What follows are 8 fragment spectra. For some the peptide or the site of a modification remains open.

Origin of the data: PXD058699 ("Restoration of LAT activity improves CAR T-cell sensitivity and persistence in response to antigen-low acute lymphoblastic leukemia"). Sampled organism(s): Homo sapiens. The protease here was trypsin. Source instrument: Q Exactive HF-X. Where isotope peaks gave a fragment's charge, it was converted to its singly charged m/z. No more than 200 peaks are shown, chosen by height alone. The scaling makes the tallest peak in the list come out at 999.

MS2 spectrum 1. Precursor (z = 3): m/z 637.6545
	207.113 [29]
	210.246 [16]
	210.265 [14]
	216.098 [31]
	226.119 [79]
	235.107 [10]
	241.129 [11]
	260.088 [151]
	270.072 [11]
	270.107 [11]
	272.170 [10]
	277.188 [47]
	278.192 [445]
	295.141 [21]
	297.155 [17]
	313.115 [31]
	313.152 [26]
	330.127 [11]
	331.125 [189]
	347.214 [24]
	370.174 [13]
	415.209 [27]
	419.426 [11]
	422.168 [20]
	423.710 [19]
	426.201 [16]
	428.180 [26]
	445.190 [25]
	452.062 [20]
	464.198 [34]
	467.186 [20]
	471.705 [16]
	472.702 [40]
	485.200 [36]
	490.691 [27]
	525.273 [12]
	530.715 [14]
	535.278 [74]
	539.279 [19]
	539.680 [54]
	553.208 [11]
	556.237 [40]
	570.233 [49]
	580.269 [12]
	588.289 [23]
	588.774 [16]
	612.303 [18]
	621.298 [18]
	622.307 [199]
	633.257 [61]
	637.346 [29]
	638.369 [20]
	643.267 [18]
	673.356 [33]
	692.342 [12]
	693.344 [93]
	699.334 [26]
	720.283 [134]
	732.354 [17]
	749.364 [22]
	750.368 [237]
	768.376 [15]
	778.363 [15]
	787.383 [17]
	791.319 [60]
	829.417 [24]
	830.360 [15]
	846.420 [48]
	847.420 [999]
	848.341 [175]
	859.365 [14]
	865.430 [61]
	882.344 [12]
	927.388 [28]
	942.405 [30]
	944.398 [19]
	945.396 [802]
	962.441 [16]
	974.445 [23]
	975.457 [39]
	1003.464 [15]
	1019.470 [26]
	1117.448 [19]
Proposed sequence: none found

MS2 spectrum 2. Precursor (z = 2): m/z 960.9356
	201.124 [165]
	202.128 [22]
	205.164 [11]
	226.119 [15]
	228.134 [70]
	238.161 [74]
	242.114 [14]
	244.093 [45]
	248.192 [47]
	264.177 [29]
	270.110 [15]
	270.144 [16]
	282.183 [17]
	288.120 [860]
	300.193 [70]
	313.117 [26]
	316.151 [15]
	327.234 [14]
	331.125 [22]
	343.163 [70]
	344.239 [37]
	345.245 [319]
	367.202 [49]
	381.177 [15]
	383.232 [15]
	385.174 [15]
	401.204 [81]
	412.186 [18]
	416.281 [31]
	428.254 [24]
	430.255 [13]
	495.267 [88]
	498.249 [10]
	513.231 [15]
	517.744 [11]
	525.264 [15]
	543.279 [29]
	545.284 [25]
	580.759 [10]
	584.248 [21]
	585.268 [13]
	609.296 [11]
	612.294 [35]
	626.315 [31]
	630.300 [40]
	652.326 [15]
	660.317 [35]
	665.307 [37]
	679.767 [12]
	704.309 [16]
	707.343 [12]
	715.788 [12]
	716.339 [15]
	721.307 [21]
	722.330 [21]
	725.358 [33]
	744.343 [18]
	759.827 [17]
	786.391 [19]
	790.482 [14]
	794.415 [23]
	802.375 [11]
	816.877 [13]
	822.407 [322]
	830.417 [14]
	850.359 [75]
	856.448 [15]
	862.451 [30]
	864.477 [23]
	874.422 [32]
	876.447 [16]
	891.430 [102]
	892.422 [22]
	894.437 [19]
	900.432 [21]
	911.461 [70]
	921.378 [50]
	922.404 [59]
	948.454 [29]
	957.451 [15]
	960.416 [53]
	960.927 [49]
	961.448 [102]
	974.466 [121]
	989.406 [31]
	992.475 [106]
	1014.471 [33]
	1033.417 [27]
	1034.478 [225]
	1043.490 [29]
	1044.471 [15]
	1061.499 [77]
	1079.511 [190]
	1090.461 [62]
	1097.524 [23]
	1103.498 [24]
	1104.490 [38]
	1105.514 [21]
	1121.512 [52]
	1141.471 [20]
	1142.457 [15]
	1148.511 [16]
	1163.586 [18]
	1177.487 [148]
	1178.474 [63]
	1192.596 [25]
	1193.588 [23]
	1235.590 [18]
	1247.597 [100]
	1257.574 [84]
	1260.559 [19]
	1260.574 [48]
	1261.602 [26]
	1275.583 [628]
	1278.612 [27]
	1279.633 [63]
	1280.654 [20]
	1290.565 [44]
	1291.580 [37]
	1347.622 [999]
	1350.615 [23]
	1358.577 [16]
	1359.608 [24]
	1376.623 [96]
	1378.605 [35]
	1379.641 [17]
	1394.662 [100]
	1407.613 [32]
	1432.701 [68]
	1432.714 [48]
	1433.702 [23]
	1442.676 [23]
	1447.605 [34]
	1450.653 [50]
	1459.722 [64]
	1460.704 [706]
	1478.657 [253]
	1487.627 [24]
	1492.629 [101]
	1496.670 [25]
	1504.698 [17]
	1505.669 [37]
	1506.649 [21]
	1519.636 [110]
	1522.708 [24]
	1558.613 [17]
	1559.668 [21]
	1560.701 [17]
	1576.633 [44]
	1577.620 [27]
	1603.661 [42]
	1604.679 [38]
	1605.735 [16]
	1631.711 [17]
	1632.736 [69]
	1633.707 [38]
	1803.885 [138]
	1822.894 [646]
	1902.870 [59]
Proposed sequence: SIDTQTPGGADRGSNN(deam)SSR
Certainty: very low
Could also be: SIDTQTPGGADRGSN(deam)NSSR - very low
Marked peaks under the best match: 665.307 = y6 | 722.330 = y7 | 1121.512 = y11 | 1178.474 = y12 | 1275.583 = y13 | 1376.623 = y14 | 1504.698 = y15 | 1605.735 = y16 | 201.124 = b2 | 316.151 = b3 | 545.284 = b5 | 1043.490 = b11 | 704.309 = y7-H2O | 1103.498 = y11-H2O | 1104.490 = y11-NH3 | 580.759 = y12-H2O++ | 1257.574 = y13-H2O | 1358.577 = y14-H2O | 1359.608 = y14-NH3 | 1487.627 = y15-NH3 | 744.343 = y15-NH3++ | 725.358 = b7-H2O | 202.128 = b2 isotope

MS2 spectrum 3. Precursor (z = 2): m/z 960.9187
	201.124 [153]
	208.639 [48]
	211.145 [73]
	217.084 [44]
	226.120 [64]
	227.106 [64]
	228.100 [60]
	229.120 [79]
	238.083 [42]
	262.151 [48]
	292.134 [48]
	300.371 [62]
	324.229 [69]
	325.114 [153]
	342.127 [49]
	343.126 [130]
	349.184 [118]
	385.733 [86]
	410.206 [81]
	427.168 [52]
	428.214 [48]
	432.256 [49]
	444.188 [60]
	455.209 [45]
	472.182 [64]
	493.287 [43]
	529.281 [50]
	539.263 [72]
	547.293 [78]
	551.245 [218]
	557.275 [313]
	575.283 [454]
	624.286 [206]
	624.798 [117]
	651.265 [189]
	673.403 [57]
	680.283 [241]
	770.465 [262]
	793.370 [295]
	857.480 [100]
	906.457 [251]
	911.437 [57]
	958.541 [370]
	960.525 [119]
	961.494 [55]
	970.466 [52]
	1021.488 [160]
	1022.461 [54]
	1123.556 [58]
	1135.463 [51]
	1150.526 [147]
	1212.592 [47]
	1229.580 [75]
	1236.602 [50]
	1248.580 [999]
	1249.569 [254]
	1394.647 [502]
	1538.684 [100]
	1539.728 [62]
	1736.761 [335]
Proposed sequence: LSTGS(ph)FPEDLLESDSSR at M+1
Certainty: low
Could also be: LST(ph)GSFPEDLLESDSSR at M+1 - low; LS(ph)TGSFPEDLLESDSSR at M+1 - very low
Marked peaks under the best match: 262.151 = y2 | 349.184 = y3 | 551.245 = y5 | 680.283 = y6 | 793.370 = y7 | 906.457 = y8 | 1021.488 = y9 | 1150.526 = y10 | 624.286 = y11++ | 1394.647 = y12 | 201.124 = b2 | 1229.580 = y11-H2O | 428.214 = b5-H3PO4 | 575.283 = b6-H3PO4 | 911.437 = precursor-H3PO4++ | 342.127 = internal PED | 455.209 = internal PEDL | 624.798 = y11++ isotope

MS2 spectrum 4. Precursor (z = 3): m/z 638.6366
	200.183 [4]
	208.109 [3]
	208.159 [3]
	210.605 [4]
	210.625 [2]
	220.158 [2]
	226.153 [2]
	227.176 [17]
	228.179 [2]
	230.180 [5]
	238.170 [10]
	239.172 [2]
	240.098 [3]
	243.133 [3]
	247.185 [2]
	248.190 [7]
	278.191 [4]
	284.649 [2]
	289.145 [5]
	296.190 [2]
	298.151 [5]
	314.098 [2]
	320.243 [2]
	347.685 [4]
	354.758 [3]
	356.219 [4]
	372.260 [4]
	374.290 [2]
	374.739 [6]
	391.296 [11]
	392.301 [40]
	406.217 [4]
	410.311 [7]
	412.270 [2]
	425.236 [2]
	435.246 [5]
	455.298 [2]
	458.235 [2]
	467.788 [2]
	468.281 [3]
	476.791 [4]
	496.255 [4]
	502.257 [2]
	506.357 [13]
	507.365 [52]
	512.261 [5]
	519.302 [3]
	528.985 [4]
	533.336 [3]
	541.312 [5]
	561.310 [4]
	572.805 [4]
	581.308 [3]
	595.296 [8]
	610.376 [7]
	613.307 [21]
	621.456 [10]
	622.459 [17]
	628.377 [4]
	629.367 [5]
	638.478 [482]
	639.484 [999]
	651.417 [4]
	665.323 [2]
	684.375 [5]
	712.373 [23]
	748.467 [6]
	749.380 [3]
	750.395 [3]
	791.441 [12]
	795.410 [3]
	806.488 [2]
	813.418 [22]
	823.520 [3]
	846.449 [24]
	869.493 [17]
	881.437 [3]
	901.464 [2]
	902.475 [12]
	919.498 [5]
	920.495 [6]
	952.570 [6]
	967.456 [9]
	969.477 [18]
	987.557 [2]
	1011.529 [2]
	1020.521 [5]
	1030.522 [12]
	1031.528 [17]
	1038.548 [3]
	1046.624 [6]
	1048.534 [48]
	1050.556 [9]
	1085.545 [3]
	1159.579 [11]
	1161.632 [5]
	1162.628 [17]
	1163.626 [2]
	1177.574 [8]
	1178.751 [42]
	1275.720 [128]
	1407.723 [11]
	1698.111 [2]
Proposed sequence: RPGNSTVTSS(ph)PPVT(ph)PKK at M+1
Certainty: high
Could also be: none in contention
Share of listed intensity explained: 7% | Residues whose order the peaks leave open: R1-S5, S9-S10, P12-T14, P15-K17
Marked peaks: 372.260 = y3 | 749.380 = y6 | 846.449 = y7 | 512.261 = b5 | 613.307 = b6 | 712.373 = b7 | 813.418 = b8 | 455.298 = y4-H3PO4 | 651.417 = y6-H3PO4 | 748.467 = y7-H3PO4 | 374.739 = y7-H3PO4++ | 458.235 = y8-H3PO4++ | 595.296 = b6-H2O | 298.151 = b6-H2O++ | 347.685 = b7-H2O++ | 795.410 = b8-H2O | 969.477 = b10-H3PO4 | 684.375 = a7 | 750.395 = y6 isotope

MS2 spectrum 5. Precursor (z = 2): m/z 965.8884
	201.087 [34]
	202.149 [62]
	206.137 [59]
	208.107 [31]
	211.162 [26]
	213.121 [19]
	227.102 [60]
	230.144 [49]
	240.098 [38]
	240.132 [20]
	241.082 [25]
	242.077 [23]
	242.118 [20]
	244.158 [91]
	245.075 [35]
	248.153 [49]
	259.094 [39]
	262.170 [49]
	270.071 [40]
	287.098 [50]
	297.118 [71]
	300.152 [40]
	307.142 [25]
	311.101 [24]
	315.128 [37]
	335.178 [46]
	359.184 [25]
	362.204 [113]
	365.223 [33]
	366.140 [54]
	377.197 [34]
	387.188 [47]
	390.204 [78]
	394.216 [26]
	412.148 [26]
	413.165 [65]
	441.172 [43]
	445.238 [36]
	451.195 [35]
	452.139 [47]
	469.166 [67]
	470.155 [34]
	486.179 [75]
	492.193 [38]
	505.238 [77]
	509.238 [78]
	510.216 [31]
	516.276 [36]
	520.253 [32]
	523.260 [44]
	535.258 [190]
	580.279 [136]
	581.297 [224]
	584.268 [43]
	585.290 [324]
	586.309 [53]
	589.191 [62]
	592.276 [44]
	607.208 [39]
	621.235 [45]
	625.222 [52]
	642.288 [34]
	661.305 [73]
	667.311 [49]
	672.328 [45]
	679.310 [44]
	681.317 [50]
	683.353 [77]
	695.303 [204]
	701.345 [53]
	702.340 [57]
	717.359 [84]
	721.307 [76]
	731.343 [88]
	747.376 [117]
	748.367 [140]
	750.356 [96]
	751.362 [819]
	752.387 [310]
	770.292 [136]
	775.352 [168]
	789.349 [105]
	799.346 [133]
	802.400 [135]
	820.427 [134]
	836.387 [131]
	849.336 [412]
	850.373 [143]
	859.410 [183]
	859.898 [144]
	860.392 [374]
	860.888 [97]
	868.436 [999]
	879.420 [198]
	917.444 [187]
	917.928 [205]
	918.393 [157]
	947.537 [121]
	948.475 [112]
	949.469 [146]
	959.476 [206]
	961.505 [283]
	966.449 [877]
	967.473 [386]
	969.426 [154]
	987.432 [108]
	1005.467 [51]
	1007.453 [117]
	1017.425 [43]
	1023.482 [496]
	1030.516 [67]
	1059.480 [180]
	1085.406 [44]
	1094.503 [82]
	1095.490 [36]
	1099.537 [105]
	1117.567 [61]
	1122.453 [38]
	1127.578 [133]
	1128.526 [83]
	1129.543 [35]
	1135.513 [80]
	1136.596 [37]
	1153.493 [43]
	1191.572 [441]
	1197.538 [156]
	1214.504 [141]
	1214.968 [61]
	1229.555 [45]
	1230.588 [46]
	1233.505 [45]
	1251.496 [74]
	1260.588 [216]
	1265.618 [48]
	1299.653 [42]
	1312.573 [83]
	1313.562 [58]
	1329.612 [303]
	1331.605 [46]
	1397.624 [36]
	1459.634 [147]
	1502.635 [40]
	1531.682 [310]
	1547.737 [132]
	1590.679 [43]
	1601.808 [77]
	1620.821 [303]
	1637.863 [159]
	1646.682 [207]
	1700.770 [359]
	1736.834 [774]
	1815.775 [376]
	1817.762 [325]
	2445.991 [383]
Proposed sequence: EANNGSS(ph)PAGSLADAM(ox)SQK
Certainty: moderate
Could also be: EANNGS(ph)SPAGSLADAM(ox)SQK - very low
Marked peaks under the best match: 362.204 = y3 | 509.238 = y4 | 580.279 = y5 | 695.303 = y6 | 879.420 = y8 | 1023.482 = y10 | 1094.503 = y11 | 1191.572 = y12 | 1502.635 = y15 | 201.087 = b2 | 315.128 = b3 | 445.238 = y4-CH4SO | 516.276 = y5-CH4SO | 702.340 = y7-CH4SO | 959.476 = y10-CH4SO | 1005.467 = y10-H2O | 1030.516 = y11-CH4SO | 1127.578 = y12-CH4SO | 1260.588 = y13-H3PO4 | 297.118 = b3-H2O | 412.148 = b4-NH3 | 469.166 = b5-NH3 | 1095.490 = y11 isotope

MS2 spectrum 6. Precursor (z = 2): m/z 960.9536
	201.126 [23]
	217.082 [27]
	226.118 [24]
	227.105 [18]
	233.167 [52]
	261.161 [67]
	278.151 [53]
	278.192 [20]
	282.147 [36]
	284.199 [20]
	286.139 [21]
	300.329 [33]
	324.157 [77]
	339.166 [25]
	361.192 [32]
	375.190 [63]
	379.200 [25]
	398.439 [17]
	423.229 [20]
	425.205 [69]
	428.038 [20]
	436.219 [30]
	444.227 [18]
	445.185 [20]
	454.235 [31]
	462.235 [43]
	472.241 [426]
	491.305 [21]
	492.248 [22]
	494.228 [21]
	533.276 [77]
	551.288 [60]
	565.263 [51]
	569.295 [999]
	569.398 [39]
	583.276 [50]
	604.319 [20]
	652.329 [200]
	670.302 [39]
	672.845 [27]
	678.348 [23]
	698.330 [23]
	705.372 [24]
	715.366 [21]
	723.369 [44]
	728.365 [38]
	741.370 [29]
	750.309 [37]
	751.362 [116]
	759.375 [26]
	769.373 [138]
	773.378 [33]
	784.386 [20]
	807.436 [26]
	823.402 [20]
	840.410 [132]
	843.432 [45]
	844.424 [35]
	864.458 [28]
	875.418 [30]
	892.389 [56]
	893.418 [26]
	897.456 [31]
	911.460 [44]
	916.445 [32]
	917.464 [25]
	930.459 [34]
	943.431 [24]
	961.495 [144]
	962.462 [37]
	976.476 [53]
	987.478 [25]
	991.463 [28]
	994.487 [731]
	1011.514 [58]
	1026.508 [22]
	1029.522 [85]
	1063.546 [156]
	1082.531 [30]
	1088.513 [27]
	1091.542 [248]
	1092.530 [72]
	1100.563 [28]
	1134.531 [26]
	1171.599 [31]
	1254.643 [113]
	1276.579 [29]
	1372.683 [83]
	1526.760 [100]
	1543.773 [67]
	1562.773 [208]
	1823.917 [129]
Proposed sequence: IFPPETSASVAAT(ph)PPPSTA
Certainty: very high
Could also be: none in contention
Precursor mass error: +0.5 ppm | Share of listed intensity explained: 45% | Residues whose order the peaks leave open: I1-F2, P3-A8, P16-A19
Marked peaks: 375.190 = y4 | 472.241 = y5 | 569.295 = y6 | 750.309 = y7 | 892.389 = y9 | 991.463 = y10 | 261.161 = b2 | 843.432 = b8 | 930.459 = b9 | 1029.522 = b10 | 1100.563 = b11 | 1171.599 = b12 | 454.235 = y5-H2O | 551.288 = y6-H2O | 652.329 = y7-H3PO4 | 723.369 = y8-H3PO4 | 1562.773 = y17-H3PO4 | 1011.514 = b10-H2O | 1254.643 = b13-H3PO4 | 233.167 = a2 | 227.105 = internal PE | 282.147 = internal PPS | 286.139 = internal PST | 324.157 = internal PPE | 379.200 = internal PPPS | 425.205 = internal PPET | 583.276 = internal PPETSA | 844.424 = b8 isotope

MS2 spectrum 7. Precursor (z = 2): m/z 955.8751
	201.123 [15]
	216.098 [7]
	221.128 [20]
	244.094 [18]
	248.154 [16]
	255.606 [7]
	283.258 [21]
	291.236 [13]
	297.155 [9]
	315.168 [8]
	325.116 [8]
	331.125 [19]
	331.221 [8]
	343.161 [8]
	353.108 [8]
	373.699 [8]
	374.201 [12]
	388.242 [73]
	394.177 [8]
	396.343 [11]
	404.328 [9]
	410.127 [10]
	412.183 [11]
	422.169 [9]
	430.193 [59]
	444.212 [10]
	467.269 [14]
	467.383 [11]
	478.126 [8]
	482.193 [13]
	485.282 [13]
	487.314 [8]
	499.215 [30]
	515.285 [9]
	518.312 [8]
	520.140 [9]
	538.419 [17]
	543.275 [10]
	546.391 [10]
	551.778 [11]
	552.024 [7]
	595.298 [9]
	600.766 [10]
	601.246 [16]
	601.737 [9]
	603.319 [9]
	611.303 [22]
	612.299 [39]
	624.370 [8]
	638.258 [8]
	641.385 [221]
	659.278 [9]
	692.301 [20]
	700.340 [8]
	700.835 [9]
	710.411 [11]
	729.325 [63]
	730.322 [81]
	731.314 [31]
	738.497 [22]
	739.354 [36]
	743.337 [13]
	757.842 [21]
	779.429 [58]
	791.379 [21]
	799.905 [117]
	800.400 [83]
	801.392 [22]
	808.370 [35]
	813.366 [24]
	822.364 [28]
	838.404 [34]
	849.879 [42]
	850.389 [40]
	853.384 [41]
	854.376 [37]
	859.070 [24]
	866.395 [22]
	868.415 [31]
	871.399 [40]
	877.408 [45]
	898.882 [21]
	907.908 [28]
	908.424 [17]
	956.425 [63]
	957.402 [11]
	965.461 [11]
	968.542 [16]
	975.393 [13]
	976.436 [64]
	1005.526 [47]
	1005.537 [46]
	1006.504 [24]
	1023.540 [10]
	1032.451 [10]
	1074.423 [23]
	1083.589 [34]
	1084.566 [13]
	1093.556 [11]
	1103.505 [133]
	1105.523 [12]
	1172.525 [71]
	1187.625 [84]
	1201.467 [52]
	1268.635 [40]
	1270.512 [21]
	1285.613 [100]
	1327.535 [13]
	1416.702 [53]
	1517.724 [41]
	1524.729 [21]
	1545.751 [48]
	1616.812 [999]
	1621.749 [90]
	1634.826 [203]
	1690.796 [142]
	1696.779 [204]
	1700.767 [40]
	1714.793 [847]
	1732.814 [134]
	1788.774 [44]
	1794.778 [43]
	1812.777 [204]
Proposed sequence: VTNDIS(ph)PES(ph)S(ph)PGVGRR
Certainty: high
Could also be: none in contention
Precursor mass error: -0.9 ppm | Share of listed intensity explained: 14% | Residues whose order the peaks leave open: V1-T2, P7-E8, P11-G12
Marked peaks: 331.221 = y2 | 388.242 = y3 | 487.314 = y4 | 641.385 = y6 | 808.370 = y7 | 975.393 = y8 | 1201.467 = y10 | 601.246 = y10++ | 201.123 = b2 | 315.168 = b3 | 430.193 = b4 | 543.275 = b5 | 624.370 = y6-NH3 | 710.411 = y7-H3PO4 | 877.408 = y8-H3PO4 | 1103.505 = y10-H3PO4 | 1270.512 = y11-H3PO4 | 692.301 = y12-H3PO4++ | 297.155 = b3-H2O | 412.183 = b4-H2O | 612.299 = b6-H3PO4 | 838.404 = b8-H3PO4 | 515.285 = a5

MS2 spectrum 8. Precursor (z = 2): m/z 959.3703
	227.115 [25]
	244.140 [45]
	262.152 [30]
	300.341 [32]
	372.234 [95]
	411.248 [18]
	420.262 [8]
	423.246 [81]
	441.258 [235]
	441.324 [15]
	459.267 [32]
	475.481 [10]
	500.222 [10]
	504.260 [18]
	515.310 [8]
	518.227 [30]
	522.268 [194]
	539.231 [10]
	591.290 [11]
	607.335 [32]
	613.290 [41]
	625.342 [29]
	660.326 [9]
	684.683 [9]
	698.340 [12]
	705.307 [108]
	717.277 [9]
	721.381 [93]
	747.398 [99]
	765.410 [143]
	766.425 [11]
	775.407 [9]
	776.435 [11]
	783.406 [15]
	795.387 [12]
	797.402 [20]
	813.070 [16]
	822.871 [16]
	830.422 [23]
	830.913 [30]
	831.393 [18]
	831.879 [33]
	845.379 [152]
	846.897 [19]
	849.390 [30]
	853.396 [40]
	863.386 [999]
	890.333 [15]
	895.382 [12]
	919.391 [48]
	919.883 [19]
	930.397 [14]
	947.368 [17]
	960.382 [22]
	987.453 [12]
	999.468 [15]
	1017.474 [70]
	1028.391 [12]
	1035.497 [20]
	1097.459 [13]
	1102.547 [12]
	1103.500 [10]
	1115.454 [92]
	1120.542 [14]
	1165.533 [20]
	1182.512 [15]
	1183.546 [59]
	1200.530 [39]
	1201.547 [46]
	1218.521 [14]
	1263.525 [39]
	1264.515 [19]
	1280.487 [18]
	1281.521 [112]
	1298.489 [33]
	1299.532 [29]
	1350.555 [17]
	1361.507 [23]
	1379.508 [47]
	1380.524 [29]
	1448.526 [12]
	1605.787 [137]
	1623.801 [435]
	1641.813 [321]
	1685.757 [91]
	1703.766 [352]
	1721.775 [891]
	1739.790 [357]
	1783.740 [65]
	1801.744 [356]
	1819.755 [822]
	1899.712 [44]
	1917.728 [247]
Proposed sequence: SRKS(ph)PS(ph)PAGGGSS(ph)PYSR
Certainty: high
Could also be: SRKS(ph)PS(ph)PAGGGS(ph)SPYSR - very low
Precursor mass error: +2.1 ppm | Share of listed intensity explained: 19% | Residues whose order the peaks leave open: S1-R2, P5-S6, P7-A8, G10-S13, P14-Y15, S16-R17
Marked peaks under the best match: 262.152 = y2 | 522.268 = y4 | 890.333 = y8 | 947.368 = y9 | 1115.454 = y11 | 1379.508 = y13 | 244.140 = b2 | 372.234 = b3 | 539.231 = b4 | 1028.391 = b9 | 504.260 = y4-H2O | 591.290 = y5-H3PO4 | 849.390 = y9-H3PO4 | 1017.474 = y11-H3PO4 | 1097.459 = y11-H2O | 1281.521 = y13-H3PO4 | 1361.507 = y13-H2O | 1448.526 = y14-H3PO4 | 227.115 = b2-NH3 | 441.258 = b4-H3PO4 | 705.307 = b6-H3PO4 | 930.397 = b9-H3PO4 | 987.453 = b10-H3PO4 | 1298.489 = b13-H3PO4 | 1917.728 = precursor | 1380.524 = y13 isotope